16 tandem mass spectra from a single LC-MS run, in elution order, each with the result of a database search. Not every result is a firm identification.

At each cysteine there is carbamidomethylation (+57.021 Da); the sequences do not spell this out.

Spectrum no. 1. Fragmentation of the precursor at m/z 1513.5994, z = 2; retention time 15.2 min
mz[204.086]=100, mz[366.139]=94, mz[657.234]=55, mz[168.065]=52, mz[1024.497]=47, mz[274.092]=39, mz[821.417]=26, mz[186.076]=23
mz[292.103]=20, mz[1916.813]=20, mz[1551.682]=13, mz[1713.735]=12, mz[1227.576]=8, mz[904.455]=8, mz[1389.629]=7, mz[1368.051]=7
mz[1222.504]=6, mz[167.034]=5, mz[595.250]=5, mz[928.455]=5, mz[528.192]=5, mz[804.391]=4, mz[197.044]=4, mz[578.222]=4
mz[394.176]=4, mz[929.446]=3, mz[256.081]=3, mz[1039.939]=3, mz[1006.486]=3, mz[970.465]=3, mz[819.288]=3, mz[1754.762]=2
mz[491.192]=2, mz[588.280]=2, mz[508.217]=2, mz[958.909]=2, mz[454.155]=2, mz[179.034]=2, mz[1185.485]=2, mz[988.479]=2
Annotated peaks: 394.176 (y3), 508.217 (y4), 595.250 (y5), 588.280 (b5), 491.192 (y4-NH3), 578.222 (y5-NH3), 168.065 (HexNAc-2H2O), 186.076 (HexNAc-H2O), 204.086 (HexNAc), 274.092 (NeuAc-H2O), 292.103 (NeuAc), 366.139 (HexHexNAc), 528.192 (Hex2HexNAc), 657.234 (HexHexNAcNeuAc), 821.417 (Y0), 1024.497 (Y1), 1227.576 (Y2), 1389.629 (Y3), 1551.682 (Y4), 1713.735 (Y5)
Leading candidate: LISN[Glycan:HexNAc4Hex5NeuAc2]CSK
Reliability: 0.90
Monoisotopic mass: 3025.1837 Da
Bond coverage: 4 of 6
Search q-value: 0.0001

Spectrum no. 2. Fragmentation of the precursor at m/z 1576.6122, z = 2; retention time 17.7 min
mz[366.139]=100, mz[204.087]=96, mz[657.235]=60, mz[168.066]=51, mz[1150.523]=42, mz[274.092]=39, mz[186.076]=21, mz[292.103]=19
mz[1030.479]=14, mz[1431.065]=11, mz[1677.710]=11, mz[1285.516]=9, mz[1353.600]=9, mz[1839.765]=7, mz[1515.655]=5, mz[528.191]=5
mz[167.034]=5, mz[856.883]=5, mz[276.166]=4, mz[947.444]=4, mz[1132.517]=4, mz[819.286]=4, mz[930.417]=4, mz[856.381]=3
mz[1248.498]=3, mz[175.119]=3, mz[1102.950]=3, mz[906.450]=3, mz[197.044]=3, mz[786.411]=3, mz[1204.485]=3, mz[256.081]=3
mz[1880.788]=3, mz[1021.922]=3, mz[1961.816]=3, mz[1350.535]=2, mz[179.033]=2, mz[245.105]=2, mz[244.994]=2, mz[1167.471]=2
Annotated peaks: 175.119 (y1), 276.166 (y2), 168.066 (HexNAc-2H2O), 186.076 (HexNAc-H2O), 204.087 (HexNAc), 274.092 (NeuAc-H2O), 292.103 (NeuAc), 366.139 (HexHexNAc), 528.191 (Hex2HexNAc), 657.235 (HexHexNAcNeuAc), 947.444 (Y0), 1150.523 (Y1), 1353.600 (Y2), 1515.655 (Y3), 1677.710 (Y4), 1839.765 (Y5)
Leading candidate: EDALN[Glycan:HexNAc4Hex5NeuAc2]ETR
Reliability: 0.90
Monoisotopic mass: 3151.2080 Da
Bond coverage: 2 of 7
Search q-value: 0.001

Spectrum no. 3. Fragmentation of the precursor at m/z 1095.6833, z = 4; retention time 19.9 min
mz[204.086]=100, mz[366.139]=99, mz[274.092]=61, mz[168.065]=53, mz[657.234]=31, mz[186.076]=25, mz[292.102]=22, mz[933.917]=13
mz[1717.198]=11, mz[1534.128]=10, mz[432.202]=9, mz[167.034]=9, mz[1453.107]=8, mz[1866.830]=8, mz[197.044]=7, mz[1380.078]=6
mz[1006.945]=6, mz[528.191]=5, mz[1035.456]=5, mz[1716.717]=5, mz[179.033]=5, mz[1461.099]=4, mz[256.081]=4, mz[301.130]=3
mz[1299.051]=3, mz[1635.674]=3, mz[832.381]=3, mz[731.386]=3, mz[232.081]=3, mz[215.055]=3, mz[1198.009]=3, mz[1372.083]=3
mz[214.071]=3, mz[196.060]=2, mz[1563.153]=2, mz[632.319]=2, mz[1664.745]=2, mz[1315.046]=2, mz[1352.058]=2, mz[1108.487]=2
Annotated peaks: 432.202 (y3), 632.319 (y5), 731.386 (y6), 301.130 (b2), 168.065 (HexNAc-2H2O), 186.076 (HexNAc-H2O), 204.086 (HexNAc), 274.092 (NeuAc-H2O), 292.102 (NeuAc), 366.139 (HexHexNAc), 528.191 (Hex2HexNAc), 657.234 (HexHexNAcNeuAc), 832.381 (Y0^2+), 933.917 (Y1^2+), 1006.945 (Y1+Fuc^2+), 1035.456 (Y2^2+), 1108.487 (Y2+Fuc^2+), 1866.830 (Y1)
Leading candidate: HYTN[Glycan:HexNAc5Hex6Fuc1NeuAc2]SSQDVTVPCR
Reliability: 0.90
Monoisotopic mass: 4378.7046 Da
Bond coverage: 4 of 13
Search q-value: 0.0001

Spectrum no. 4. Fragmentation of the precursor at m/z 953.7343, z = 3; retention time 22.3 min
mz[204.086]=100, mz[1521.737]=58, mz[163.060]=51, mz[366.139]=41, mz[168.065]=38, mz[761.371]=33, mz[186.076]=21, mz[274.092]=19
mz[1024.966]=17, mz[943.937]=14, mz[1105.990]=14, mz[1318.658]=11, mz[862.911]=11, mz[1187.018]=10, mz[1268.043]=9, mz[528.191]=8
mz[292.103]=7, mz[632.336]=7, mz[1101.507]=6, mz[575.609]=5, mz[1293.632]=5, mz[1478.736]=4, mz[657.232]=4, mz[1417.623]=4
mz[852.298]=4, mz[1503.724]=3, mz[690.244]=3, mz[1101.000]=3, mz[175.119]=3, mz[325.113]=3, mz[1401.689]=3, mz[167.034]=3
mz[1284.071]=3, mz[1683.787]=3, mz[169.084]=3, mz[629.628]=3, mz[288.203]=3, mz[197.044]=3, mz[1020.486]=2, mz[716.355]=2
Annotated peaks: 175.119 (y1), 288.203 (y2), 632.336 (y5), 168.065 (HexNAc-2H2O), 186.076 (HexNAc-H2O), 204.086 (HexNAc), 366.139 (HexHexNAc), 528.191 (Hex2HexNAc), 575.609 (Y2^3+), 629.628 (Y3^3+), 761.371 (Y1^2+), 862.911 (Y2^2+), 943.937 (Y3^2+), 1024.966 (Y4^2+), 1105.990 (Y5^2+), 1318.658 (Y0), 1521.737 (Y1)
Leading candidate: IDSTGNVTNELR, glycosylated (about 1541 Da of glycan, composition uncertain)
Reliability: 0.90

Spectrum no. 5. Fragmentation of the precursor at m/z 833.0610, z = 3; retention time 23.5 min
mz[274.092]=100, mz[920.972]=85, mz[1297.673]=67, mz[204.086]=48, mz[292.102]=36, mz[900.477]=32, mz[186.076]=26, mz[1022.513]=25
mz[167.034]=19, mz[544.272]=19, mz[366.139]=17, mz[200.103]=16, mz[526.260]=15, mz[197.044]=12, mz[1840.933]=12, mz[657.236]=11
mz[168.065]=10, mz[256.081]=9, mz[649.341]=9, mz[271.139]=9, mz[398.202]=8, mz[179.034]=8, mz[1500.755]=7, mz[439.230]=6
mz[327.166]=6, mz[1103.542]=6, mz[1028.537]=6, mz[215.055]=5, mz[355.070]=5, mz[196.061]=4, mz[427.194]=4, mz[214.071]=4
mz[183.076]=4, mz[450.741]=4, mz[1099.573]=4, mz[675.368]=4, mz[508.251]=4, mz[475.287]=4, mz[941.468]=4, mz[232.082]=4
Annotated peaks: 475.287 (y5), 675.368 (y7), 900.477 (y9), 450.741 (y9^2+), 1028.537 (y10), 1099.573 (y11), 1297.673 (y13), 649.341 (y13^2+), 200.103 (b2), 271.139 (b3), 544.272 (b6), 941.468 (b10), 183.076 (b2-NH3), 427.194 (b5-H2O), 526.260 (b6-H2O), 168.065 (HexNAc-2H2O), 186.076 (HexNAc-H2O), 204.086 (HexNAc), 274.092 (NeuAc-H2O), 292.102 (NeuAc), 366.139 (HexHexNAc), 657.236 (HexHexNAcNeuAc), 920.972 (Y0^2+), 1022.513 (Y1^2+), 1840.933 (Y0), 398.202 (int PTAQ)
Leading candidate: AQASSVPTAQPQAEGSLAK plus O-linked sugar of composition HexNAc1Hex1NeuAc1 (+656.228 Da), site not determined
Reliability: 0.90

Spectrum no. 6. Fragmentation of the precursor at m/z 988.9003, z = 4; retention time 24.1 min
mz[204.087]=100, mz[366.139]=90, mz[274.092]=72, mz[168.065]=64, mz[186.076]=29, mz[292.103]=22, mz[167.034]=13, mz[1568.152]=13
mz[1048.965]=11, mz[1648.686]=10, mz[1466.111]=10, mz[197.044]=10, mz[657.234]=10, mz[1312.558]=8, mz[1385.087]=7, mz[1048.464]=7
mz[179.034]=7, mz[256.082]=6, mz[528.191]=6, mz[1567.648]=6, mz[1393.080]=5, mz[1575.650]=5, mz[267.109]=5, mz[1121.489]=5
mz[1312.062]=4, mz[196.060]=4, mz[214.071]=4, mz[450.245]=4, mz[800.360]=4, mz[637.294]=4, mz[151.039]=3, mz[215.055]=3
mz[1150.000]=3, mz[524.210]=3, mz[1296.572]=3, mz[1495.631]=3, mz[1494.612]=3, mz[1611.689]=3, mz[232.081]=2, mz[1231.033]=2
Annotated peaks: 450.245 (y3), 267.109 (b2), 524.210 (b5), 637.294 (b6), 800.360 (b7), 168.065 (HexNAc-2H2O), 186.076 (HexNAc-H2O), 204.087 (HexNAc), 274.092 (NeuAc-H2O), 292.103 (NeuAc), 366.139 (HexHexNAc), 528.191 (Hex2HexNAc), 657.234 (HexHexNAcNeuAc), 1048.464 (Y1^2+), 1121.489 (Y1+Fuc^2+), 1150.000 (Y2^2+), 1231.033 (Y3^2+), 1312.062 (Y4^2+), 1393.080 (Y5^2+), 1048.965 (Y1^2+ isotope), 1312.558 (Y4^2+ isotope)
Leading candidate: EHEGAIYPDN[Glycan:HexNAc4Hex5Fuc1NeuAc1]TTDFQR
Reliability: 0.90
Monoisotopic mass: 3951.5686 Da
Bond coverage: 5 of 15
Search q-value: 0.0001

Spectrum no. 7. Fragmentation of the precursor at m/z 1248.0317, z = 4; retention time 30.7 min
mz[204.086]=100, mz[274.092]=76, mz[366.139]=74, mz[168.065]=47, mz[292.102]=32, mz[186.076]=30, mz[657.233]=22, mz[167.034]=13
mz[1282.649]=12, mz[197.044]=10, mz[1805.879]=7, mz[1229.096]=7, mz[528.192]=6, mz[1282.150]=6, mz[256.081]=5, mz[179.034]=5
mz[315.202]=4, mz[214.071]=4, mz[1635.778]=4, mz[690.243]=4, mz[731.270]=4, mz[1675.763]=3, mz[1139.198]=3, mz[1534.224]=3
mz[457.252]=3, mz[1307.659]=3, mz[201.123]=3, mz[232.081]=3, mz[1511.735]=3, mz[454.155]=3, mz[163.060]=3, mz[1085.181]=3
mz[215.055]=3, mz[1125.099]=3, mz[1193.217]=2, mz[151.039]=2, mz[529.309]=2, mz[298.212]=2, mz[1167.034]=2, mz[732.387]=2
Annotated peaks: -
Leading candidate: unknown

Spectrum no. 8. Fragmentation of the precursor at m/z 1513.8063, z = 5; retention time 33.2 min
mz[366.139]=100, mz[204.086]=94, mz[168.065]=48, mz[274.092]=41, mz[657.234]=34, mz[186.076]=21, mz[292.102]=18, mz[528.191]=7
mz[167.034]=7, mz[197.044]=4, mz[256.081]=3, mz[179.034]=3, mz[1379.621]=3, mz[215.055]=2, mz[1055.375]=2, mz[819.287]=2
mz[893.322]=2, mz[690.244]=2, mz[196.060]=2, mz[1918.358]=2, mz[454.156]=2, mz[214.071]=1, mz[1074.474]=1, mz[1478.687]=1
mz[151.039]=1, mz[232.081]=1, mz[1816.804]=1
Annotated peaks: -
Leading candidate: unidentified

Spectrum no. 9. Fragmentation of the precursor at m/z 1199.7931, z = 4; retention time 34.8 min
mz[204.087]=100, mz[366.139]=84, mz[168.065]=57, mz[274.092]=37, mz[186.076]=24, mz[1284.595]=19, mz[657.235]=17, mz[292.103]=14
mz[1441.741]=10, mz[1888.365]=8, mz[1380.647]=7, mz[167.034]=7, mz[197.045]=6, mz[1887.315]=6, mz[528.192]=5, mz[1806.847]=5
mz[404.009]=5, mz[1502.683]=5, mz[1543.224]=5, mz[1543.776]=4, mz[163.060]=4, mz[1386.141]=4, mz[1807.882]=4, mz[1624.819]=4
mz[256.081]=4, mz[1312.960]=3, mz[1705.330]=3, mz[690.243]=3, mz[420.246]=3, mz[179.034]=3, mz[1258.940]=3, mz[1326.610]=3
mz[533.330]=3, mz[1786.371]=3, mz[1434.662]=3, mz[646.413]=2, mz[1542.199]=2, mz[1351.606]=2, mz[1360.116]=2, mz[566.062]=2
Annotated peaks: -
Leading candidate: no confident match

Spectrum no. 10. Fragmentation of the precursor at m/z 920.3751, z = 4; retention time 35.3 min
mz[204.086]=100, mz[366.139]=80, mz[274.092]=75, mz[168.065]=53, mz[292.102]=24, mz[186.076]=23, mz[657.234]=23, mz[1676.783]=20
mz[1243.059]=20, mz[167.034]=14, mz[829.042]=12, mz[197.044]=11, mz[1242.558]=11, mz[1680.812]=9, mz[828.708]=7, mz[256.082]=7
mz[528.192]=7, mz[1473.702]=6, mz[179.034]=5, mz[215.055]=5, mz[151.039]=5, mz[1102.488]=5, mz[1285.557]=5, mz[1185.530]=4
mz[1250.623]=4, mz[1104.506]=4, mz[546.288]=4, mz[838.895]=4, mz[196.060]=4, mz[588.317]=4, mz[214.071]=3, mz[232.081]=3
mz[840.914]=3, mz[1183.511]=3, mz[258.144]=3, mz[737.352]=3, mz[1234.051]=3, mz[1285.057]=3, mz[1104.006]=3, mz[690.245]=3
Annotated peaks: -
Leading candidate: no reliable match

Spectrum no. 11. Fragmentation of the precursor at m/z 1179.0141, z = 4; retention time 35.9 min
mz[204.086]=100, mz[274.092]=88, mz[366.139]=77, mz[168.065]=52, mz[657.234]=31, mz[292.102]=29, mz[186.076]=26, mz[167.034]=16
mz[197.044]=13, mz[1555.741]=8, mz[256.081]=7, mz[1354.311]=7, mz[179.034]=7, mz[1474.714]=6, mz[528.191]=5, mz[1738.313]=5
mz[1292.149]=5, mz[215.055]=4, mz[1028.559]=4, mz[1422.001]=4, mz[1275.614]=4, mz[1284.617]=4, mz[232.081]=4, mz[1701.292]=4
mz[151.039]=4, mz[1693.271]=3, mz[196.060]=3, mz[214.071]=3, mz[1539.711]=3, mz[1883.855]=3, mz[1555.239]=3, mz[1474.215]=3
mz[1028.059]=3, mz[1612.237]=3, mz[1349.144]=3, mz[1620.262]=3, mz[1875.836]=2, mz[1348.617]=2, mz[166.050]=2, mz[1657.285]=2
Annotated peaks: -
Leading candidate: unknown

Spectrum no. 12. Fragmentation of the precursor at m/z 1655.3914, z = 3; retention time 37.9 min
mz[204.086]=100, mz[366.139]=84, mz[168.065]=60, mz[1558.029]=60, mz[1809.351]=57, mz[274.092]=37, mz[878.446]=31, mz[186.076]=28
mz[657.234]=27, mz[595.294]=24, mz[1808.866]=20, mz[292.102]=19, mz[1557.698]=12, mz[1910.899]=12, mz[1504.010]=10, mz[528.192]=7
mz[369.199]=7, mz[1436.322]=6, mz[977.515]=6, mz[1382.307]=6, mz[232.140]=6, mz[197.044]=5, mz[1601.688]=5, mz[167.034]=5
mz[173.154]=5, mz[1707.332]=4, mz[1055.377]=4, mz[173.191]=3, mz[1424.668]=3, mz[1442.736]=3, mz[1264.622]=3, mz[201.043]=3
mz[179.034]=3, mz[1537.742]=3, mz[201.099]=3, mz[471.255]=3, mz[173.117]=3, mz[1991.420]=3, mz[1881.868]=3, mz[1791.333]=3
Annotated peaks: 232.140 (y2), 369.199 (y3), 595.294 (y5), 878.446 (y8), 977.515 (y9), 1264.622 (y12), 1424.668 (y13), 1537.742 (y14), 1881.868 (y17), 471.255 (b5), 168.065 (HexNAc-2H2O), 186.076 (HexNAc-H2O), 204.086 (HexNAc), 366.139 (HexHexNAc), 528.192 (Hex2HexNAc), 1808.866 (Y1^2+), 1991.420 (Y3^2+)
Leading candidate: SLGNVNFTVSAEALESQELCGTEVPSVPEHGR carrying about 1550 Da of N-glycan of unsettled composition, taking the precursor as the M+1 isotope peak
Reliability: 0.90

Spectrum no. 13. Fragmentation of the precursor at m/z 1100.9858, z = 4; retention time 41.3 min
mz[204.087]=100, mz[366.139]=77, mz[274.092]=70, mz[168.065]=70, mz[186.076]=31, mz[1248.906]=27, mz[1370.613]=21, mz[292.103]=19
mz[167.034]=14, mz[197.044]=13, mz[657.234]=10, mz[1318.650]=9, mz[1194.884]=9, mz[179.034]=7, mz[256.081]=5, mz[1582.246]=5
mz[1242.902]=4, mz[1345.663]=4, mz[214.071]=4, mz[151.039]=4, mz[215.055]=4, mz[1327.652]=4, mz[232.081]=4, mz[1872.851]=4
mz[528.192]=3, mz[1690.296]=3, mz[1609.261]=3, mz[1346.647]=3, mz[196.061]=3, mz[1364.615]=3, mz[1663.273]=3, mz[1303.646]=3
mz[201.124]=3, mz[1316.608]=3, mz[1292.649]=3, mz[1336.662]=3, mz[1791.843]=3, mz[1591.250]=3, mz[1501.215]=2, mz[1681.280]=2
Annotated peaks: -
Leading candidate: no reliable match

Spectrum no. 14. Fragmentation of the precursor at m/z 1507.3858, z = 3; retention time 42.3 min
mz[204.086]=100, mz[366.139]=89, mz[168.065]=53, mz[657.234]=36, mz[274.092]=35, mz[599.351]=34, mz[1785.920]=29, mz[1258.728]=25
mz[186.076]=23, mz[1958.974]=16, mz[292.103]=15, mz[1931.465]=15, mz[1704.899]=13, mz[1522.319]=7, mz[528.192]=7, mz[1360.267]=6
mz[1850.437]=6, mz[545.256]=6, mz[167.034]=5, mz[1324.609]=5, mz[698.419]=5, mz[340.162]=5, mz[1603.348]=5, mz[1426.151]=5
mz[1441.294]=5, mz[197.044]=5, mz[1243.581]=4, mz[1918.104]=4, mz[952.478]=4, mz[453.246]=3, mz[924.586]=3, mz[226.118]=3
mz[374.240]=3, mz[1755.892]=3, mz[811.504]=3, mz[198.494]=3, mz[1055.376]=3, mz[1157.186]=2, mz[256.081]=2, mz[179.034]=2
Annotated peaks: 374.240 (y3), 599.351 (y5), 698.419 (y6), 811.504 (y7), 924.586 (y8), 168.065 (HexNAc-2H2O), 186.076 (HexNAc-H2O), 204.086 (HexNAc), 274.092 (NeuAc-H2O), 292.103 (NeuAc), 366.139 (HexHexNAc), 528.192 (Hex2HexNAc), 657.234 (HexHexNAcNeuAc), 1157.186 (Y0^2+), 1258.728 (Y1^2+), 1360.267 (Y2^2+), 1441.294 (Y3^2+), 1522.319 (Y4^2+), 1603.348 (Y5^2+), 226.118 (int PQ), 340.162 (int PQN), 453.246 (int PQNL)
Leading candidate: VGQLQLSHN[Glycan:HexNAc4Hex5NeuAc2]LSLVILVPQNLK at M+2
Reliability: 0.90
Monoisotopic mass: 4517.1304 Da
Bond coverage: 5 of 20
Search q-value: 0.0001

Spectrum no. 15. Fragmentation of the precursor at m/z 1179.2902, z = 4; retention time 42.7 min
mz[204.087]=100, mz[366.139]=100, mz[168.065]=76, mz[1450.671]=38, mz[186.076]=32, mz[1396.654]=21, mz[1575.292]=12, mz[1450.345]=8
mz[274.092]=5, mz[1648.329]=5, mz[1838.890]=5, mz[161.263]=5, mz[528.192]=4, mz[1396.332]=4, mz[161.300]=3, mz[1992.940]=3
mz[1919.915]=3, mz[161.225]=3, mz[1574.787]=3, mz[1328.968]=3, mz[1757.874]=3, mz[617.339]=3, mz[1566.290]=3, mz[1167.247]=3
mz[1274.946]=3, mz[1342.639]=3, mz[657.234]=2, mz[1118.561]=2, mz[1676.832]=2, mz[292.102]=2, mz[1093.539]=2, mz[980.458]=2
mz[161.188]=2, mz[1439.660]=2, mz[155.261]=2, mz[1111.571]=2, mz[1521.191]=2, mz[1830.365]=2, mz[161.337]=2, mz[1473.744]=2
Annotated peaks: -
Leading candidate: not identified

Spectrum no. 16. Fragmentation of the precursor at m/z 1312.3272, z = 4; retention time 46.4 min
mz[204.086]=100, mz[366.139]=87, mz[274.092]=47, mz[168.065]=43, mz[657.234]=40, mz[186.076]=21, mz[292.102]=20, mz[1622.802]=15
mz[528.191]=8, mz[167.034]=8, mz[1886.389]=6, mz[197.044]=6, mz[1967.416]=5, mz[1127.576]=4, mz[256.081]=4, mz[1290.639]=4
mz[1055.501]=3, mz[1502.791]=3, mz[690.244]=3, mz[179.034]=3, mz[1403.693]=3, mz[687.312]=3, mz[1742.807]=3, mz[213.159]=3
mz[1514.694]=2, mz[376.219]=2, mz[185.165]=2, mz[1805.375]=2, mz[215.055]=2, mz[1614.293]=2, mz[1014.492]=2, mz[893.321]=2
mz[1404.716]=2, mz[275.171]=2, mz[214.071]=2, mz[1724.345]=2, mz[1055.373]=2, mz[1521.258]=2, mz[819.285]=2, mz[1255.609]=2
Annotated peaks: 275.171 (y3), 376.219 (y4), 213.159 (b2), 1014.492 (b10), 1127.576 (b11), 1290.639 (b12), 1502.791 (b14), 185.165 (a2), 168.065 (HexNAc-2H2O), 186.076 (HexNAc-H2O), 204.086 (HexNAc), 274.092 (NeuAc-H2O), 292.102 (NeuAc), 366.139 (HexHexNAc), 528.191 (Hex2HexNAc), 657.234 (HexHexNAcNeuAc), 1521.258 (Y0^2+), 1622.802 (Y1^2+), 1724.345 (Y2^2+), 1805.375 (Y3^2+), 1886.389 (Y4^2+), 1967.416 (Y5^2+)
Leading candidate: IVLDPSGSMNIYLVLDGSDSIGASN[Glycan:HexNAc4Hex5NeuAc2]FTGAK
Reliability: 0.90
Monoisotopic mass: 5245.2788 Da
Bond coverage: 7 of 29
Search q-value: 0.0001

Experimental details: Sample details: material: plasma. The proteins had been digested by trypsin. Peptides were fragmented with HCD.